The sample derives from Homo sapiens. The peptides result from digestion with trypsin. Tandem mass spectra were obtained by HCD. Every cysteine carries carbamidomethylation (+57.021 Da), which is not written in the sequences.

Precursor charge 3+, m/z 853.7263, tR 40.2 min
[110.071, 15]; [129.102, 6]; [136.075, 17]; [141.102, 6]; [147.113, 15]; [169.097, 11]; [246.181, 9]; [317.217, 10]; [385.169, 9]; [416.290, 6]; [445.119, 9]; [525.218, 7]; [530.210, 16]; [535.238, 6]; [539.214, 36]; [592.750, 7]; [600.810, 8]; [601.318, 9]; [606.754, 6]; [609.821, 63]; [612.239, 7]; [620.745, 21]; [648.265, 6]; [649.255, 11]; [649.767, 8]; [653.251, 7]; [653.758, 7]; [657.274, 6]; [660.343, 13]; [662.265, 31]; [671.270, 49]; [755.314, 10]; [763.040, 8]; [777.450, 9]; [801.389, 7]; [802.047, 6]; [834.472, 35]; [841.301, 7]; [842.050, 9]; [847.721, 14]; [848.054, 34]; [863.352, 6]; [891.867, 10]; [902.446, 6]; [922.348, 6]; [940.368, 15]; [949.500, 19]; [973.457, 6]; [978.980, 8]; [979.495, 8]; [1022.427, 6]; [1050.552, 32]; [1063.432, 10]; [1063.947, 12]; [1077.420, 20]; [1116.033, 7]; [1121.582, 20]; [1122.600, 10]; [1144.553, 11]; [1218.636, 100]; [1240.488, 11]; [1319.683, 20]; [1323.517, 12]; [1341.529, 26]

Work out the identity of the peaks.
110.071 [H immonium]; 129.102 [y1-H2O]; 136.075 [Y immonium]; 141.102 [internal PA-CO]; 147.113 [y1]; 169.097 [internal PA]; 246.181 [y2]; 317.217 [y3]; 385.169 [internal PATD]; 416.290 [y4]; 530.210 [b10-H2O^2]; 539.214 [b10^2]; 600.810 [y12-H2O^2]; 601.318 [y12-NH3^2]; 609.821 [y12^2]; 612.239 [b11-NH3^2]; 620.745 [b11^2]; 660.343 [y13^2]; 662.265 [b12-H2O^2]; 671.270 [b12^2]; 755.314 [b14^2]; 763.040 [y22^3]; 777.450 [y7]; 801.389 [y15-H2O^2]; 834.472 [y8]; 841.301 [b8]; 847.721 [prec-H2O^3]; 848.054 [prec-NH3^3]; 863.352 [b16^2]; 891.867 [b17^2]; 922.348 [b9-H2O]; 940.368 [b9]; 949.500 [y9]; 978.980 [y18^2]; 1050.552 [y10]; 1063.432 [b20-H2O^2]; 1063.947 [b20-NH3^2]; 1077.420 [b10]; 1121.582 [y11]; 1218.636 [y12]; 1240.488 [b11]; 1319.683 [y13]; 1323.517 [b12-H2O]; 1341.529 [b12]

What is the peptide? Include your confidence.
(carb)-DNGDGTHTVHYTPATDGPYTVAVK [99%]